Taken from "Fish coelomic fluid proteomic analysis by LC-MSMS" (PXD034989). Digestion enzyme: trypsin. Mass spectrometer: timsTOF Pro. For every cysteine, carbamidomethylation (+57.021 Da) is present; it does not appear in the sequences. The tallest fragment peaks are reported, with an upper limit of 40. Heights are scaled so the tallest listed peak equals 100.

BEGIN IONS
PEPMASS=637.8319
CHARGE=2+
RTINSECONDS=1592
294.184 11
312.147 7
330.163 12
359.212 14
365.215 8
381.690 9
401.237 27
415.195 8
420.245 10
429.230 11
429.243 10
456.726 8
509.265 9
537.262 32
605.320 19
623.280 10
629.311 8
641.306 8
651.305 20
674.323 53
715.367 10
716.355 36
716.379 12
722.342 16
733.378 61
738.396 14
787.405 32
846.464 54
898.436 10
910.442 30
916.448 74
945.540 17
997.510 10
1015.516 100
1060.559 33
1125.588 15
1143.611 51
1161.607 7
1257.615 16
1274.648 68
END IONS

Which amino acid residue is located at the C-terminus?
Lysine (K)

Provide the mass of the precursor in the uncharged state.
It is 1273.649 Da, since (m/z − 1.00728) × 2 gives that value.

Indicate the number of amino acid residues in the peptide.
Its length is 11 residues.

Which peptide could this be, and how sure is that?
- MKVELHGDAFK, 99%

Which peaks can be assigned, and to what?
294.184 = y2; 359.212 = b3; 365.215 = y3; 537.262 = y5; 629.311 = precursor-17^2+; 674.323 = y6; 738.396 = b6; 787.405 = y7; 898.436 = y8-18; 910.442 = b8; 916.448 = y8; 997.510 = y9-18; 1015.516 = y9; 1143.611 = y10; 1274.648 = precursor